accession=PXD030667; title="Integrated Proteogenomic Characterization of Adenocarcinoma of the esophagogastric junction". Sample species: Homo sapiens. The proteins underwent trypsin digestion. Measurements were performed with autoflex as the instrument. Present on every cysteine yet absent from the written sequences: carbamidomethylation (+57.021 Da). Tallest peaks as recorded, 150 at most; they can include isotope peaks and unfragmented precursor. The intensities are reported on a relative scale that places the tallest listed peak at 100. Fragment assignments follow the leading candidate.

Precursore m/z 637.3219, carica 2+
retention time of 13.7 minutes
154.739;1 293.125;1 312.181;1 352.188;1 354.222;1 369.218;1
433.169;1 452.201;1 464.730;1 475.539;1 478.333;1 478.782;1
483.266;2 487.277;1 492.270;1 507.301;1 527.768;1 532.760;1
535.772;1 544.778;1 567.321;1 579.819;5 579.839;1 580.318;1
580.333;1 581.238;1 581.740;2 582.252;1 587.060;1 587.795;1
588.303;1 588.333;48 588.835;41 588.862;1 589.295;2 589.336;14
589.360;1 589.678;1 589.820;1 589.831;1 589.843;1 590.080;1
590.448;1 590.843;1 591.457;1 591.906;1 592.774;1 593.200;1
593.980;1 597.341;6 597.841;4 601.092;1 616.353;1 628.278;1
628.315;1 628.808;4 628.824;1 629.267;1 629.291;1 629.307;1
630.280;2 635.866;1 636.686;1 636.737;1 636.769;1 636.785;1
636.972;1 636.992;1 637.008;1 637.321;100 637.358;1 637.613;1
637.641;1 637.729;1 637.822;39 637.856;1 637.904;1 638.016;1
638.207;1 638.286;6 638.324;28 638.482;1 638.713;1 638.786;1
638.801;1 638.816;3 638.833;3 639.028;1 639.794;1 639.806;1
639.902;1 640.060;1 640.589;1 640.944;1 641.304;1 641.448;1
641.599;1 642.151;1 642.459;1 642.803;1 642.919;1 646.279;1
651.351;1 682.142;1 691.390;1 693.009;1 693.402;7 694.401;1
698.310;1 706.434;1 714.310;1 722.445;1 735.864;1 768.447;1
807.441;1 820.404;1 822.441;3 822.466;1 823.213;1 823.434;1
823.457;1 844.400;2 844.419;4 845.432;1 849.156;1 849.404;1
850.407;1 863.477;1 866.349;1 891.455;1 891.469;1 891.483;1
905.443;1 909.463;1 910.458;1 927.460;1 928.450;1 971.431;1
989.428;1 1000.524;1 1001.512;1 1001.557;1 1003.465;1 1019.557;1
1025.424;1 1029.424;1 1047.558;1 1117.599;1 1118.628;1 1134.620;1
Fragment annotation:
m/z 369.218: y3
m/z 693.402: y7
m/z 822.441: y8
m/z 989.428: y9
m/z 452.201: b3
m/z 581.238: b4
m/z 352.188: y3-NH3
m/z 891.469: y9-H3PO4
m/z 971.431: y9-H2O
m/z 1019.557: y10-H3PO4
m/z 354.222: b3-H3PO4
m/z 483.266: b4-H3PO4
m/z 651.351: b6-H3PO4
m/z 807.441: b8-H3PO4
m/z 1001.557: b10-H3PO4
m/z 588.333: precursor-H3PO4 2+
m/z 628.315: precursor-H2O 2+
m/z 628.808: precursor-NH3 2+
m/z 637.321: precursor 2+
m/z 588.835: precursor-H3PO4 2+ isotope
m/z 589.336: precursor-H3PO4 2+ 2nd isotope
m/z 694.401: y7 isotope
Assignment: RKS[Phospho]EPAVGPPR
Probability correct: 0.99
Other possibilities: -
Elemental formula: C51H89N18O18P
Theoretical neutral mass: 1272.6340 Da
Backbone bonds with an ion: 4 of 10
Protein: Sorbin and SH3 domain-containing protein 2 (SORBS2, O94875)
Position in protein: 257-267
Precursor neutral mass: 1272.629 Da
Order taken from the database: R1-K2, P5-G8, P9-R11